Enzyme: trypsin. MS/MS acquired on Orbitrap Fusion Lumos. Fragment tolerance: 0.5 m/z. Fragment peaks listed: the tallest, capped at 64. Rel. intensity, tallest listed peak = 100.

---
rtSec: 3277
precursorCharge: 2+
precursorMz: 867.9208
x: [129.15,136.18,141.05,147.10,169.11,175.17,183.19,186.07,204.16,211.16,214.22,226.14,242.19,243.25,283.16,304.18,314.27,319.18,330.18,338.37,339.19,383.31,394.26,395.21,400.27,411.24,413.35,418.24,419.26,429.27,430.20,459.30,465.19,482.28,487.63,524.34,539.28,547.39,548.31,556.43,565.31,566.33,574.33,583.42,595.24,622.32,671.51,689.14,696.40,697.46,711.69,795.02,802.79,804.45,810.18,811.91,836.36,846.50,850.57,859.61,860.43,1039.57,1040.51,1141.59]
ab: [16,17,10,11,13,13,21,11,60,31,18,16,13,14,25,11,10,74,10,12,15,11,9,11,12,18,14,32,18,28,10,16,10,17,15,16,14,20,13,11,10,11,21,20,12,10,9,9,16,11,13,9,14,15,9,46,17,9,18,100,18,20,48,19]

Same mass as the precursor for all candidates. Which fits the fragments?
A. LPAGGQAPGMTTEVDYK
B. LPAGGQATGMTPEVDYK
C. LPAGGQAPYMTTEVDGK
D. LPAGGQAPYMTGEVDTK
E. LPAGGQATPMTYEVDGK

The peptide is LPAGGQATPMTYEVDGK (E). Counting the matched b and y ions gives 5 for A, 7 for B, 9 for C, 5 for D and 11 for E.

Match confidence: 0.99
Peak identities: 129.15 -> y1-H2O; 136.18 -> Y immonium; 147.10 -> y1; 183.19 -> a2; 186.07 -> y2-H2O; 204.16 -> y2; 211.16 -> b2; 319.18 -> y3; 339.19 -> b4; 400.27 -> y4-H2O; 418.24 -> y4; 524.34 -> b6; 547.39 -> y5; 595.24 -> b7; 696.40 -> b8; 1039.57 -> y9